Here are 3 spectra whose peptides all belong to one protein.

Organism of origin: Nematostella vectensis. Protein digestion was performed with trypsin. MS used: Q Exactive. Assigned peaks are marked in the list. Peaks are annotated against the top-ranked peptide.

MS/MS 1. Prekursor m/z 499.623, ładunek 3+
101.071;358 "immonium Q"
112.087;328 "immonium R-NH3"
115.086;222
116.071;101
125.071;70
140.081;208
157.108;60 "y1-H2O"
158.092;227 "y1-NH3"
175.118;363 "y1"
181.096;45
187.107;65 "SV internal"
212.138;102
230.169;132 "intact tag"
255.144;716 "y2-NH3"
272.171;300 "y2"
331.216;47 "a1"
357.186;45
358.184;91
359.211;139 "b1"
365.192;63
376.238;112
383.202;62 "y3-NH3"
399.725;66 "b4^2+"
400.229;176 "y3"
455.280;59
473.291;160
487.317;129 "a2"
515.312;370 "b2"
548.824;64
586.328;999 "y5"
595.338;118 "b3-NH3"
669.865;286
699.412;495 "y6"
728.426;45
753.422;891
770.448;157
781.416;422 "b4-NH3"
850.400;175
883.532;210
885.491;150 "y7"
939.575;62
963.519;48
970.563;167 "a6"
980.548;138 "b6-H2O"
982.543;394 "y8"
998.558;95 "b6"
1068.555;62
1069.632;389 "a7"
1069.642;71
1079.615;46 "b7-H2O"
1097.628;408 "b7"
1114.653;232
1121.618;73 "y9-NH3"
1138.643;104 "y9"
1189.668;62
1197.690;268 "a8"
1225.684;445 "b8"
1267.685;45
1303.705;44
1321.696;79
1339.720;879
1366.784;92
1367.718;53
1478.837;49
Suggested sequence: (tmt)-ERPWLSVQPR
Confidence in the match: 0.99

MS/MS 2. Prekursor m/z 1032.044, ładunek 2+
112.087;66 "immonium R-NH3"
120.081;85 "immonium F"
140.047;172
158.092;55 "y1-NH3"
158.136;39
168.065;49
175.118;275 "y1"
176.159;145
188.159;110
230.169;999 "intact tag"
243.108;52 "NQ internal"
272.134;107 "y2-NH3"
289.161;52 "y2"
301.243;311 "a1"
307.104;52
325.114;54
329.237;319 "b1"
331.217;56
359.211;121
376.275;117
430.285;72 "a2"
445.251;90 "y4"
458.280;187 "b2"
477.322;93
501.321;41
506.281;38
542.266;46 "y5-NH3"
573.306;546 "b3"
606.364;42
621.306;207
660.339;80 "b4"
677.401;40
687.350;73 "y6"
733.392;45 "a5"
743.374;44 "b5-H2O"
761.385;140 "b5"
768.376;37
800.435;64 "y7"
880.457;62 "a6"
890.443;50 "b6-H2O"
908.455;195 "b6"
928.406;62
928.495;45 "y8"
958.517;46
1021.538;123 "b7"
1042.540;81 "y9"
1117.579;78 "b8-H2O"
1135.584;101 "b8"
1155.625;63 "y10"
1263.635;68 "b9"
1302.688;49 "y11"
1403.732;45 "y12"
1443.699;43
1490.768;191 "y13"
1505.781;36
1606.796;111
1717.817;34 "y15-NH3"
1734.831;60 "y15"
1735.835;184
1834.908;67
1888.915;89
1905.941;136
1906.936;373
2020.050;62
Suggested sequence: (tmt)-VEDSTFLNQLQNGVNR
Confidence in the match: 0.99

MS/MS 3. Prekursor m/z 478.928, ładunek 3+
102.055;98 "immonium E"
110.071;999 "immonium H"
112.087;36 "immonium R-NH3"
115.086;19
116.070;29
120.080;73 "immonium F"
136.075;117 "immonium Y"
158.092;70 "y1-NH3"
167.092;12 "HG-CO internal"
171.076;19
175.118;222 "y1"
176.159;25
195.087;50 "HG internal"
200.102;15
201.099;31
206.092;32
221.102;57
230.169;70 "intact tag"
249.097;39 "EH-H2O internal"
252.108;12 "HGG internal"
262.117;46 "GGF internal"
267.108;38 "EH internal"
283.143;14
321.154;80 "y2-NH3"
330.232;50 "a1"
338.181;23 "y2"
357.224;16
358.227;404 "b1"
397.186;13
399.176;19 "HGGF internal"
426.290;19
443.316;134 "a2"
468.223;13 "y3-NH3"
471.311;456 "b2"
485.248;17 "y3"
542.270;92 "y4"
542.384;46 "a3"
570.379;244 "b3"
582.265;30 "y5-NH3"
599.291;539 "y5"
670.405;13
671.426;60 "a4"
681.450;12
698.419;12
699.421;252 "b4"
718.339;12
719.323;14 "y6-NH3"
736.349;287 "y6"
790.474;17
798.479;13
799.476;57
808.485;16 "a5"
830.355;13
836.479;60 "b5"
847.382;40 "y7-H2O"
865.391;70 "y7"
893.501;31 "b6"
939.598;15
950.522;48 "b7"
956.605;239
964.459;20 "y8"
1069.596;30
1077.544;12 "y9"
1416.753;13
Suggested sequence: (tmt)-QIVEHGGFYR
Confidence in the match: 0.99

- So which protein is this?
  Dynein heavy chain, cytoplasmic (NEMVEDRAFT_v1g241316, A7RXA1).